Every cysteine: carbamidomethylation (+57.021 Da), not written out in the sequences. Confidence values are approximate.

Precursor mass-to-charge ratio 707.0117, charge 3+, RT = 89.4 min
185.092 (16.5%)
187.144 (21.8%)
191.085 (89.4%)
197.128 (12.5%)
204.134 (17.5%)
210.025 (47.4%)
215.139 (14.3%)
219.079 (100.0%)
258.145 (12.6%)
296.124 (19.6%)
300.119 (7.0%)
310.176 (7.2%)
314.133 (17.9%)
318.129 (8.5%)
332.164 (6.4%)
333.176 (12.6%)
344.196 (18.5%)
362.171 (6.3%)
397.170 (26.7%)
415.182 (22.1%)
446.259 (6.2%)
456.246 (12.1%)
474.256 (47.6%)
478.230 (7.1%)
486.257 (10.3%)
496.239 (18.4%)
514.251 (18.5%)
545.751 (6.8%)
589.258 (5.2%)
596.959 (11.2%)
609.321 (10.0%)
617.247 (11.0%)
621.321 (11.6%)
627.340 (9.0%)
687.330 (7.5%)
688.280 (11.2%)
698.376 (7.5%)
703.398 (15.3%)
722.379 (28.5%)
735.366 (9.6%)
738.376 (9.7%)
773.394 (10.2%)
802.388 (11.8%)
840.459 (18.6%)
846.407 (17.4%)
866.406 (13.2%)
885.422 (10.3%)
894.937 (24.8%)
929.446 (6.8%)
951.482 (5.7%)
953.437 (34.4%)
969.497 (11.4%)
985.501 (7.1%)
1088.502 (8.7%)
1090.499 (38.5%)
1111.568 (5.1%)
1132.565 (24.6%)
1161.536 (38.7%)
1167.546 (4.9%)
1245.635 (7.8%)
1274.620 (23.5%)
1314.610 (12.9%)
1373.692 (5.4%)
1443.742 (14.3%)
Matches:
1) SMLPSETVIAHSMNFPTEK, confident, 99%
Precursor error: +0.3 ppm; Explained intensity: 52%; Bonds covered: 12 of 18; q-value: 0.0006; Specificity: one end was not made by the enzyme
Assignments:
ion	m/z
int(PS)	185.092
a2	191.085
b2	219.079
y2-H2O	258.145
int(PSE-H2O)	296.124
int(SET-H2O)	300.119
int(PSE)	314.133
int(SET)	318.129
b3	332.164
int(PSET)	415.182
y4-H2O	456.246
y4	474.256
int(PSETV)	514.251
y9++	545.751
y5	621.321
y6	735.366
y14++	802.388
y7	866.406
y16-H2O++	885.422
y8	953.437
y9	1090.499
y10	1161.536
y11	1274.620
y12	1373.692

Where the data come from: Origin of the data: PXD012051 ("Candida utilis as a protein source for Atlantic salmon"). The sample is from Salmo salar. Experimental condition: material: blood plasma. Enzyme: trypsin. The instrument in this experiment was Q Exactive.